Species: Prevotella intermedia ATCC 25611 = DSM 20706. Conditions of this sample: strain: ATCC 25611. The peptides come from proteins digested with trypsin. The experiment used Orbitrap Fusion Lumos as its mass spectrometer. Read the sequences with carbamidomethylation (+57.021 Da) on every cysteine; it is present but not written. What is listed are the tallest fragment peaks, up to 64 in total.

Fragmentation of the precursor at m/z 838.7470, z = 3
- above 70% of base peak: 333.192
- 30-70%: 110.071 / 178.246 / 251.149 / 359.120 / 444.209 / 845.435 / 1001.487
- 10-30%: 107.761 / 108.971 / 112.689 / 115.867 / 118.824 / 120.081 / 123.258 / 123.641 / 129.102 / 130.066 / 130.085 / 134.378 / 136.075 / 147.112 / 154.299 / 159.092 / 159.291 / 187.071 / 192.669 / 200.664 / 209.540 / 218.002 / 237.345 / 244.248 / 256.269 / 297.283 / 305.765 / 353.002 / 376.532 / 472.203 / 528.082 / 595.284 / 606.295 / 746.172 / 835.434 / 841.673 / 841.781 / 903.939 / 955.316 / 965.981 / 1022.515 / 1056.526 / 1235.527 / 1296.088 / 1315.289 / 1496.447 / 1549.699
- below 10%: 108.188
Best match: ADDGILLHLATEEYQHIFDWK - 0.90
Modifications: none; Molecular formula: C116H168N28O35; Monoisotopic mass: 2513.2227 Da; Precursor error: -1.4 ppm; Bond coverage: 9 of 20; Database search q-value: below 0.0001; Measured neutral mass: 2513.219 Da; Order not fixed by the main ion series: A1-D2, D3-G4, L6-H8, L9-Q15, F18-D19
Ion assignments:
| m/z | ion |
|---|---|
| 110.071 | immonium H |
| 120.081 | immonium F |
| 129.102 | y1-H2O |
| 130.085 | y1-NH3 |
| 136.075 | immonium Y |
| 147.112 | y1 |
| 159.092 | immonium W |
| 187.071 | b2 |
| 333.192 | y2 |
| 359.120 | b4 |
| 444.209 | a5 |
| 472.203 | b5 |
| 595.284 | y4 |
| 835.434 | b8 |
| 845.435 | y6 |
| 903.939 | b16 2+ |
| 1549.699 | y12-NH3 |